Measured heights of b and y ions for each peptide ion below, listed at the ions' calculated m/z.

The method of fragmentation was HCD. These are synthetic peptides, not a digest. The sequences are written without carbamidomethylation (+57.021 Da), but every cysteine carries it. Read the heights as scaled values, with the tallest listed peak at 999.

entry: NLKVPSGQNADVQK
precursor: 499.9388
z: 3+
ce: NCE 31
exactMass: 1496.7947
x: [147.113,228.134,275.171,276.679,320.195,348.706,356.229,374.240,412.735,455.298,469.756,489.267,522.259,552.350,560.304,562.788,571.794,612.323,639.382,674.347,676.352,696.404,802.405,824.462,859.427,946.459,1043.512]
RelativeIntensity: [310,70,300,40,40,90,350,320,30,879,30,519,270,50,599,10,110,50,230,999,80,270,40,180,90,70,60]
annotation: ["y1+","b2+","y2+","b5++","b6++","b7++","b3+","y3+","b8++","b4+","b9++","y4+","y10++","b5+","y5+","b11++","y11++","b12++","b6+","y6+","b13++","b7+","y7+","b8+","y8+","y9+","y10+"]

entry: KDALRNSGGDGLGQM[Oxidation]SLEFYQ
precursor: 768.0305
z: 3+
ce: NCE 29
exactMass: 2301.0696
x: [147.076,244.129,310.140,428.250,457.208,507.752,536.263,584.352,586.251,592.805,621.315,685.345,698.394,758.862,802.378,842.448,858.920,923.442,996.976,1014.496,1071.518,1078.507,1184.602,1241.623,1369.682]
RelativeIntensity: [999,40,589,10,60,20,30,20,20,80,50,170,10,150,230,20,150,569,300,100,20,100,50,10,20]
annotation: ["y1+","b2+","y2+","b4+","y3+","b10++","b11++","b5+","y4+","b12++","b13++","b14++","b6+","b15++","b16++","b8+","b17++","b18++","b19++","b10+","b11+","b20++","b12+","b13+","b14+"]

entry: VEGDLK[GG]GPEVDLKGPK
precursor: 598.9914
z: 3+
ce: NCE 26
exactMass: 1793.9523
x: [229.118,244.166,286.140,301.187,378.734,401.167,491.782,514.251,520.293,542.366,569.791,641.362,697.904,755.417,756.461,783.928,813.410,848.449,885.504,982.557,1039.578]
RelativeIntensity: [270,10,20,30,10,20,60,20,120,30,10,110,90,80,40,999,20,460,20,70,190]
annotation: ["b2+","y2+","b3+","y3+","y7++","b4+","y9++","b5+","y10++","y5+","b10++","y11++","y12++","y13++","y7+","y14++","b7+","y15++","y8+","y9+","y10+"]

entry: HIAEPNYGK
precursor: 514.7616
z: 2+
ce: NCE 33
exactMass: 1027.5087
x: [147.113,204.134,251.150,322.187,331.666,367.198,451.230,481.241,548.283,578.293,662.326,707.336,778.373,825.389,882.410,891.457]
RelativeIntensity: [220,290,609,90,20,320,430,70,30,999,340,100,749,60,50,310]
annotation: ["y1+","y2+","b2+","b3+","b6++","y3+","b4+","y4+","b5+","y5+","b6+","y6+","y7+","b7+","b8+","y8+"]

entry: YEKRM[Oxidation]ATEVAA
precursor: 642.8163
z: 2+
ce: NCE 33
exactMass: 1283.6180
x: [161.092,260.160,293.113,389.203,398.195,448.718,496.763,513.240,561.288,562.774,577.309,598.292,724.345,795.382,864.424,896.429,992.519,1025.472,1124.541]
RelativeIntensity: [420,80,230,20,40,100,110,939,30,999,30,539,30,80,30,70,30,360,160]
annotation: ["y2+","y3+","b2+","y4+","b6++","b7++","y9++","b8++","y6+","b9++","b4+","b10++","b5+","b6+","y8+","b7+","y9+","b8+","b9+"]

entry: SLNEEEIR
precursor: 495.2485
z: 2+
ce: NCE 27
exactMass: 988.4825
x: [175.119,201.123,288.203,315.166,395.190,417.246,444.209,451.733,546.288,675.331,789.374]
RelativeIntensity: [40,250,60,30,90,70,30,30,190,210,999]
annotation: ["y1+","b2+","y2+","b3+","y6++","y3+","b4+","y7++","y4+","y5+","y6+"]

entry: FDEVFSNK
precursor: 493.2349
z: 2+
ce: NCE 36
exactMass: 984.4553
x: [147.113,248.132,261.156,263.103,348.188,392.145,491.214,495.256,594.325,723.367,838.394]
RelativeIntensity: [260,20,679,999,969,320,60,919,350,340,420]
annotation: ["y1+","y4++","y2+","b2+","y3+","b3+","b4+","y4+","y5+","y6+","y7+"]

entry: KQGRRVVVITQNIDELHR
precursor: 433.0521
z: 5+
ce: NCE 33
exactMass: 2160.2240
x: [156.593,175.119,213.135,257.161,275.512,277.656,308.535,312.178,313.696,314.182,335.169,346.229,363.230,379.912,391.711,412.764,425.262,448.733,462.299,518.841,554.305,563.286,569.364,633.394,669.331,690.415,782.416,896.458]
RelativeIntensity: [80,819,80,20,30,30,70,559,30,20,240,30,30,120,120,210,470,60,999,739,480,30,410,350,809,110,70,40]
annotation: ["y2++","y1+","y3++","b2+","b7+++","y4++","b8+++","y2+","b5++","b3+","y5++","b9+++","b6++","b10+++","y6++","b7++","y3+","y7++","b8++","b9++","y4+","y9++","b10++","b11++","y5+","b12++","y6+","y7+"]

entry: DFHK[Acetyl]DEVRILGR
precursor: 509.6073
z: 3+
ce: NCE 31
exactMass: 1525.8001
x: [175.119,232.140,345.224,357.243,400.162,421.764,458.309,479.277,535.257,564.330,570.267,632.860,685.294,814.337]
RelativeIntensity: [37,12,24,500,98,207,37,256,12,999,37,694,49,85]
annotation: ["y1+","y2+","y3+","y6++","b3+","y7++","y4+","y8++","b8++","y9++","b4+","y10++","b5+","b6+"]

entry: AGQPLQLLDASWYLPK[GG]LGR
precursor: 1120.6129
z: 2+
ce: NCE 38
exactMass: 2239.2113
x: [129.066,175.119,232.140,257.124,345.224,354.177,467.261,587.362,595.320,684.415,708.404,797.499,960.562,1146.642,1233.674,1304.711,1419.738,1532.822,1645.906,1773.965]
RelativeIntensity: [70,110,100,200,90,60,100,30,100,999,80,330,310,330,450,589,539,450,320,80]
annotation: ["b2+","y1+","y2+","b3+","y3+","b4+","b5+","y4+","b6+","y5+","b7+","y6+","y7+","y8+","y9+","y10+","y11+","y12+","y13+","y14+"]